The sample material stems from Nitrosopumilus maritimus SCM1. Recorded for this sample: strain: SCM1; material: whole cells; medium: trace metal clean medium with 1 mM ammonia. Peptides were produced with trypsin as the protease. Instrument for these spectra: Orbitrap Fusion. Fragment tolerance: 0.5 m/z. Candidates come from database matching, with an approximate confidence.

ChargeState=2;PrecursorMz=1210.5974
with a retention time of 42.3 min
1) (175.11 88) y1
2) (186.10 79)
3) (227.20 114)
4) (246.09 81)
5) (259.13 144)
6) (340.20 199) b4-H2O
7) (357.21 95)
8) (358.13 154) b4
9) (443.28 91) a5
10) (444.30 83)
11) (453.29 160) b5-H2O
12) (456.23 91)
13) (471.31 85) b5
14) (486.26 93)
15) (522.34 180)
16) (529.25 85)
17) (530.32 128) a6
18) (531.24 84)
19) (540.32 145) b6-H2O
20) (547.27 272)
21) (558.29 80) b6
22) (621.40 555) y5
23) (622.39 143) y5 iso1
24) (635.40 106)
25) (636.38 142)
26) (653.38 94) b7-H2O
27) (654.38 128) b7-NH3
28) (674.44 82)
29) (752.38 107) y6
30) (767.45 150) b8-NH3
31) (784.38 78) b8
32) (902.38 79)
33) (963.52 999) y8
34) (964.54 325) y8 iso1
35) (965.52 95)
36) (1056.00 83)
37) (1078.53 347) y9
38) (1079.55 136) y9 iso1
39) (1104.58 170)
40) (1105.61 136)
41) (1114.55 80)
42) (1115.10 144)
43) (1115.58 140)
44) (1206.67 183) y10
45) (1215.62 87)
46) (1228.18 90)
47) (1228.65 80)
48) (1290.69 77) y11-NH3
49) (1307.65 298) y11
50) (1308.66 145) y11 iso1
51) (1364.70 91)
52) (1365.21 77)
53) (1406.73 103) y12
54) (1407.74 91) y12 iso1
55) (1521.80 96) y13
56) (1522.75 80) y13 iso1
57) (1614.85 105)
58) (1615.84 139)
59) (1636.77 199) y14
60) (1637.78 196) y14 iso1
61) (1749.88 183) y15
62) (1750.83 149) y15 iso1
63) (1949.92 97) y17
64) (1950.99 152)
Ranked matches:
- AANTISLLDDVTQDPNMPSYVR	99%
Modified residues: none; Chemical formula: C103H166N28O37S; Precursor error: +4.7 ppm; Bond coverage: 14 of 21; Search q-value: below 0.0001; Protein: UPF0147 protein Nmar_0307 (Nmar_0307, A9A419); Taxon: Nitrosopumilus maritimus